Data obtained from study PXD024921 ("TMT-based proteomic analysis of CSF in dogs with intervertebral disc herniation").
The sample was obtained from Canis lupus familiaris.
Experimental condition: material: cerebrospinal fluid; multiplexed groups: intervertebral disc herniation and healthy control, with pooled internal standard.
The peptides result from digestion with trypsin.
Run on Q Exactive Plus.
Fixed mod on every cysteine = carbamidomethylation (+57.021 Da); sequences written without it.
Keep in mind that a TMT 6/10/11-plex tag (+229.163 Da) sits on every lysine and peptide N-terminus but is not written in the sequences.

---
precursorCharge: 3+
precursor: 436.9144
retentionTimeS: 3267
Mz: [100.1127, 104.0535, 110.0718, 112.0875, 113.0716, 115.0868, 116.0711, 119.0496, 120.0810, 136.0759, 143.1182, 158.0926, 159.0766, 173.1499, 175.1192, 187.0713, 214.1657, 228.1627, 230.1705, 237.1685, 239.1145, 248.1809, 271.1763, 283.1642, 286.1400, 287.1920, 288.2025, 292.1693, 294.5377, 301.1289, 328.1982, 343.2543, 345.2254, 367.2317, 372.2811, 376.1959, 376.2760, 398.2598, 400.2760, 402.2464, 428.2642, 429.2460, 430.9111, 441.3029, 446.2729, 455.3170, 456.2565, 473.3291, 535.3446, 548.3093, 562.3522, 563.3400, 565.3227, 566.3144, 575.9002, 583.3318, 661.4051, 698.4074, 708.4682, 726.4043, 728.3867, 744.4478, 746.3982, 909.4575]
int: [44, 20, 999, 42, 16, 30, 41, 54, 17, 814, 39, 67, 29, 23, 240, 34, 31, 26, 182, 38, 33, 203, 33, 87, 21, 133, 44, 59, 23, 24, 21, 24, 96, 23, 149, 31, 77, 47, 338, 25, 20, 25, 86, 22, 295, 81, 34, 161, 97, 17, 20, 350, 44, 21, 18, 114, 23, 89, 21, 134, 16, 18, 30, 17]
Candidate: GIYYHTGLR, 0.99
Theoretical neutral mass: 1307.7189 Da | Error: +1.9 ppm | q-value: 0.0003 | Neutral mass: 1307.721 Da | Order taken from the database: none
Assignments:
mz,ion
110.0718,imm H
136.0759,imm Y
563.3400,b3+
400.2760,b2+
446.2729,y4+
175.1192,y1+
230.1705,intact tag
372.2811,a2+
726.4043,b4+
287.1920,b1+
583.3318,y5+
535.3446,a3+
345.2254,y3+
698.4074,a4+
283.1642,y5-H2O++
430.9111,precursor-H2O+++
158.0926,y1-NH3+
292.1693,y5++
565.3227,y5-H2O+
288.2025,y2+
112.0875,imm R-NH3
271.1763,y2-NH3+
239.1145,internal-HT
746.3982,y6+
159.0766,internal-TG
429.2460,y4-NH3+
301.1289,internal-YH
328.1982,y3-NH3+
428.2642,y4-H2O+
909.4575,y7+
728.3867,y6-H2O+